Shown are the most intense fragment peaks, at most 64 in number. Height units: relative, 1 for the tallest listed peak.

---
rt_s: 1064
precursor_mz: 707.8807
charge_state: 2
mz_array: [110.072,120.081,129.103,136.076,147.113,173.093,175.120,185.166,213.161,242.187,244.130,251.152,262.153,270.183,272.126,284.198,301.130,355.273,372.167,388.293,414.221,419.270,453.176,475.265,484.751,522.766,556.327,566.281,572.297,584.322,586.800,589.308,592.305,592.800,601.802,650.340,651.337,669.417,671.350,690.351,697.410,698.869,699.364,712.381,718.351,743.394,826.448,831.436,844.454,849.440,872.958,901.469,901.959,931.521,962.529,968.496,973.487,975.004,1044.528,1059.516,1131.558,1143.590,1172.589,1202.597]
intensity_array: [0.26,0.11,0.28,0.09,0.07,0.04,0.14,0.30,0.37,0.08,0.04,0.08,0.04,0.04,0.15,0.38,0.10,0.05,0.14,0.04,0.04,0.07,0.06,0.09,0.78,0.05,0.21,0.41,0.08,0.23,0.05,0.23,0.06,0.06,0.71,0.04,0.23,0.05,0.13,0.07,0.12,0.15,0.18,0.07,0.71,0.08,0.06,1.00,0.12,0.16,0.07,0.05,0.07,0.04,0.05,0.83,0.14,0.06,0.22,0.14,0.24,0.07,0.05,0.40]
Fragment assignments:
y1	175.120
y2	262.153
y5	475.265
y6	589.308
y7	718.351
y8	831.436
y9	968.496
y9²⁺	484.751
y10	1131.558
y10²⁺	566.281
y11	1202.597
y11²⁺	601.802
y12²⁺	651.337
b2	213.161
b3	284.198
b5	584.322
b6	697.410
b7	826.448
y11-H2O²⁺	592.800
a2	185.166
a5	556.327
precursor-H2O²⁺	698.869
precursor-NH3²⁺	699.364
GVS internal	244.130
HL internal	251.152
YH internal	301.130
AYH internal	372.167
imm(H)	110.072
imm(Y)	136.076
Hits:
- LVAYHLENGGVSR [weak]
- LVAYHIENGGVSR [weak]
These differ only by I and L, which have the same mass.
Neutral mass: 1413.747 Da

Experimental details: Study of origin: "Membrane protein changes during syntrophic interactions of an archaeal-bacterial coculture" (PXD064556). Organisms in this study: Nitratidesulfovibrio vulgaris str. Hildenborough and Methanococcus maripaludis S2. Recorded for this sample: material: whole cells; medium: CCMA medium, anaerobic, 37 °C; time: stationary phase. Cleavage enzyme: trypsin. Spectra were acquired by HCD fragmentation; the instrument was Orbitrap Exploris 480.